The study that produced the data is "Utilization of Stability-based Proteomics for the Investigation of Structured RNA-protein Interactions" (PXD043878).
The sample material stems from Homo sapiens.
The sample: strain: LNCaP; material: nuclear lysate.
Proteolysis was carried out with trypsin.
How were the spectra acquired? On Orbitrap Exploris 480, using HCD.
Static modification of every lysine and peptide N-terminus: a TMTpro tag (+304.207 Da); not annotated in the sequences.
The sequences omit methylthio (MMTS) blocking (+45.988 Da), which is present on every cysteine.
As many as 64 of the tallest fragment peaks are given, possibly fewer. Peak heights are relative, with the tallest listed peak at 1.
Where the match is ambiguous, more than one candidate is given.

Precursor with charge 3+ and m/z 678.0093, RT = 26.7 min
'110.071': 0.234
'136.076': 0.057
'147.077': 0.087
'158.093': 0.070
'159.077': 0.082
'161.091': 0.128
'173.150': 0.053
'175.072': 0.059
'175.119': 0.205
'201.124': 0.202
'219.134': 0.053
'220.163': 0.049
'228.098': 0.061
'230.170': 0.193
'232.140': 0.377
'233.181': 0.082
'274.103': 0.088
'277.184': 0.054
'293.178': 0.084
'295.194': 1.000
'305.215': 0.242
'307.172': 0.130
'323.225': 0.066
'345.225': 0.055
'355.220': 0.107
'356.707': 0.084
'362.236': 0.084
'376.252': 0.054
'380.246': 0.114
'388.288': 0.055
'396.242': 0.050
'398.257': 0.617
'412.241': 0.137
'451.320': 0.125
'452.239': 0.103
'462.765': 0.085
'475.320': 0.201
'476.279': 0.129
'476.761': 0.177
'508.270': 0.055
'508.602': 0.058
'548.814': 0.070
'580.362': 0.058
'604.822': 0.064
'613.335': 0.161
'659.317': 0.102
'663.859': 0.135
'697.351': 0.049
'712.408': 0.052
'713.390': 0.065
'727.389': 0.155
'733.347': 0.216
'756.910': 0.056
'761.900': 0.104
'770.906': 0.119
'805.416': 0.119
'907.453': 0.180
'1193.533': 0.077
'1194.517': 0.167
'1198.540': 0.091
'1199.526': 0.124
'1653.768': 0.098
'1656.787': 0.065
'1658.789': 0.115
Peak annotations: 219.13 -> y_2 +IS, 362.24 -> b_1 +G, 476.28 -> b_2 +N, 613.34 -> b_3 +H, 307.17 -> b_3++, 712.41 -> b_4 +V, 356.71 -> b_4++, 548.81 -> b_7++ +IRD, 727.39 -> b_10++ +EEV, 770.91 -> b_11++ +S, 907.45 -> b_14++ +SAD, 201.12 -> y_2-H2O, 1653.77 -> y_15-NH3, 604.82 -> b_8-NH3++, 761.90 -> b_11-H2O++, 805.42 -> b_12-H2O++, 274.10 -> internal SAD, 110.07 -> immonium H, 305.22 -> tag ion
Top hit: GNHVIRDEEVSSADIS
Match confidence: secure, 99%
Not ruled out: n/a
Monoisotopic mass: 2031.0194 Da; Precursor mass error: -6.5 ppm; Backbone bonds with an ion: 8 of 15; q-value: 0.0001; Protein match: Nucleoprotein TPR (TPR, P12270); Position in protein: 512-527; Species: Homo sapiens; Peptide ends: one end was not made by the enzyme; Order not fixed by the main ion series: I5-D7, E8-V10, S12-D14, I15-S16